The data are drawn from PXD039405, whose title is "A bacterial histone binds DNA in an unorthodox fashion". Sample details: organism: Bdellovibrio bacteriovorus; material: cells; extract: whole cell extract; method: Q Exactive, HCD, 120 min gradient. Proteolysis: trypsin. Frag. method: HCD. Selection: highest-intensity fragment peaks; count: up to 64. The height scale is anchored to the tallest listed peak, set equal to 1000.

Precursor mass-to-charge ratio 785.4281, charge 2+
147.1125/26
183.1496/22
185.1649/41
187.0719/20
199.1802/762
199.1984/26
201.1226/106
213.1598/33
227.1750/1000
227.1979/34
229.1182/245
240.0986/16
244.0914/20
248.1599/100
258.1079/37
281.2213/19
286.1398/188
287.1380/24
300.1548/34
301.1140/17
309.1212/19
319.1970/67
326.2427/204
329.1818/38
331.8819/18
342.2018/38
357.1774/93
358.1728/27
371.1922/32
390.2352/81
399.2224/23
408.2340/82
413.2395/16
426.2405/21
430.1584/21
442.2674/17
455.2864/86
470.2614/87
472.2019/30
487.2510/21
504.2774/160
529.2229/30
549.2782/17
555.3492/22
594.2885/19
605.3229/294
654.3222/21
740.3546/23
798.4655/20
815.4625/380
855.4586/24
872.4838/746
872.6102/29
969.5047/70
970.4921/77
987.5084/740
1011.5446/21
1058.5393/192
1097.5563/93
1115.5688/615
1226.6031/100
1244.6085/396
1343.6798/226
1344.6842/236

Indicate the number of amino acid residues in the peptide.
16 amino acid residues.

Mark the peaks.
147.1125	y1
185.1649	internal IV-CO
187.0719	internal EG
199.1802	a2
201.1226	internal VE-CO
213.1598	internal IV
227.1750	b2
229.1182	internal VE
240.0986	internal EGA-H2O
244.0914	internal GAN[Deamidated]
248.1599	y2
258.1079	internal EGA
286.1398	internal VEG
301.1140	internal GAN[Deamidated]G
319.1970	y3
326.2427	b3
329.1818	internal ITN
342.2018	internal IVE
357.1774	internal VEGA
358.1728	internal TNAA
390.2352	y4
399.2224	internal IVEG
408.2340	y8++
455.2864	b4
487.2510	y5-NH3
504.2774	y5
549.2782	y12-H2O++
605.3229	y6
815.4625	y8
855.4586	y9-NH3
872.4838	y9
969.5047	y10-H2O
970.4921	y10-NH3
987.5084	y10
1058.5393	y11
1097.5563	y12-H2O
1115.5688	y12
1226.6031	y13-H2O
1244.6085	y13
1343.6798	y14
1344.6842	y14 isotope

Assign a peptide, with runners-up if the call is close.
IIVEGAN[Deamidated]GPITNAATK (99%)

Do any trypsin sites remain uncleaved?
Missed cleavages: none.

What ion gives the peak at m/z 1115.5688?
m/z 1115.5688 = y12; the last 12 residues (GANGPITNAATK), charge 1+.